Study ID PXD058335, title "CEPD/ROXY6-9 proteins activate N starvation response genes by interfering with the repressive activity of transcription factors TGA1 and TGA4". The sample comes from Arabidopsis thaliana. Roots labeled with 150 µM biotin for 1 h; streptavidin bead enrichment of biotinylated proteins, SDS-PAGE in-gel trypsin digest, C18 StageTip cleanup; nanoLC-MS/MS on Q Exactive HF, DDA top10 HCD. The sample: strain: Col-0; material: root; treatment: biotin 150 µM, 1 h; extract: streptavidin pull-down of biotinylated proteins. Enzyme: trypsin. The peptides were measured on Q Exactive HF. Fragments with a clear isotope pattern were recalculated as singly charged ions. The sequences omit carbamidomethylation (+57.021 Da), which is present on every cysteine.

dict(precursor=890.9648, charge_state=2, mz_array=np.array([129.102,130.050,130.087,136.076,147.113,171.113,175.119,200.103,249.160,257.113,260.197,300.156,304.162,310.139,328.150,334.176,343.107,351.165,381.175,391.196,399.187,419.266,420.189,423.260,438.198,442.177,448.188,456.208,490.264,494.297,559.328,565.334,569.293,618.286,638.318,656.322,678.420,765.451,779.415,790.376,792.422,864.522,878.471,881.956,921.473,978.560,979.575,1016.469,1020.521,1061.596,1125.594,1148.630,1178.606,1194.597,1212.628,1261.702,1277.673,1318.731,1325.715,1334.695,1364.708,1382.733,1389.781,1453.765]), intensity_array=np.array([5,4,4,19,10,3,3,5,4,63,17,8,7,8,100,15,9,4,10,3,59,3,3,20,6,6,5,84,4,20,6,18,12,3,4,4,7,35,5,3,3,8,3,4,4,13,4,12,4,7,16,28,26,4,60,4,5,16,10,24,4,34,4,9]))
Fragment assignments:
129.10: y1-H2O
130.09: y1-NH3
136.08: immonium Y
147.11: y1
171.11: int. GL
200.10: int. AAG
257.11: b2
260.20: y2
300.16: a3
310.14: b3-H2O
328.15: b3
381.18: b4-H2O
399.19: b4
423.26: y3
438.20: b5-H2O
448.19: int. SM(ox)NV
456.21: b5
494.30: y4
565.33: y5
569.29: b6
638.32: b7-H2O
656.32: b7
678.42: y6
765.45: y7
864.52: y8
881.96: parent-H2O++
978.56: y9
1016.47: b10
1061.60: y10-CH4SO
1125.59: y10
1148.63: y11-CH4SO
1212.63: y11
1318.73: y13-CH4SO
1325.72: y12
1382.73: y13
1453.77: y14
Candidates, best first:
1. (fo)-VEAAGLSM(ox)NVSLAAYLK - 0.85
2. other - 0.15
PTMs: formylation on the N-terminus and oxidation on M8 | Calculated monoisotopic mass: 1779.9077 Da | Explained intensity: 81% | Backbone bonds with an ion: 15 of 16 | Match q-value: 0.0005